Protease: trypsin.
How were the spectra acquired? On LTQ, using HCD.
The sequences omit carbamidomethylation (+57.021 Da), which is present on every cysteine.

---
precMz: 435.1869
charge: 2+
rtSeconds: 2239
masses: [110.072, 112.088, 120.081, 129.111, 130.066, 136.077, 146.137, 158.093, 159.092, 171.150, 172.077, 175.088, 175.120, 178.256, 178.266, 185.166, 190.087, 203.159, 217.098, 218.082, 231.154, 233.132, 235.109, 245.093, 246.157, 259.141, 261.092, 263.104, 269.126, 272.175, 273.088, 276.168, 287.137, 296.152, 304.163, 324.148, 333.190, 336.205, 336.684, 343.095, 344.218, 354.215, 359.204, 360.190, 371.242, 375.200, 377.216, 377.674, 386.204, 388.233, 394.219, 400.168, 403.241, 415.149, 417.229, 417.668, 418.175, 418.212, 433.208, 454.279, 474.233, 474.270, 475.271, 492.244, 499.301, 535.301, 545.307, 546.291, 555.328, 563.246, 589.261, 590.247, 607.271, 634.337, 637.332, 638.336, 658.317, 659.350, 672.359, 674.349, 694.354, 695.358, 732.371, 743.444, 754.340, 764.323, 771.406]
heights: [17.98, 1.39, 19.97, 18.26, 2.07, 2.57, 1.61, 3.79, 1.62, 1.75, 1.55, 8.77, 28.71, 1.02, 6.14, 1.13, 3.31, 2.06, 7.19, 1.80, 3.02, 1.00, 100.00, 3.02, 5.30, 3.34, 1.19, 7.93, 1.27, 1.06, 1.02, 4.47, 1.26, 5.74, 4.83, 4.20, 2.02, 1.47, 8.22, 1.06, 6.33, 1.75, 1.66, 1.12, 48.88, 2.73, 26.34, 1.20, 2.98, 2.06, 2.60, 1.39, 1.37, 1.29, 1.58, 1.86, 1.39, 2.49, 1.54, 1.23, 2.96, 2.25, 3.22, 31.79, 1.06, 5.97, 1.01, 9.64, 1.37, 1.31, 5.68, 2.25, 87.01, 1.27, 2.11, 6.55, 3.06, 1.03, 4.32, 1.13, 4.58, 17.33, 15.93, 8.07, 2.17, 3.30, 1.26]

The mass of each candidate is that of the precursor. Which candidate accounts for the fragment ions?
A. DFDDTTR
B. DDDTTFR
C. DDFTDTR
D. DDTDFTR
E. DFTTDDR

A; DFDDTTR.

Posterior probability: 99%
Explained peaks:
- 235.109: a(2)
- 607.271: y(5)
- 492.244: y(4)
- 175.120: y(1)
- 377.216: y(3)
- 120.081: imm. F
- 263.104: b(2)
- 589.261: y(5)-H2O
- 276.168: y(2)
- 158.093: y(1)-NH3
- 259.141: y(2)-NH3
- 245.093: b(2)-H2O
- 474.233: y(4)-H2O
- 590.247: y(5)-NH3
- 754.340: y(6)
- 359.204: y(3)-H2O
- 112.088: imm. R-NH3
- 377.674: y(6)²⁺
- 360.190: y(3)-NH3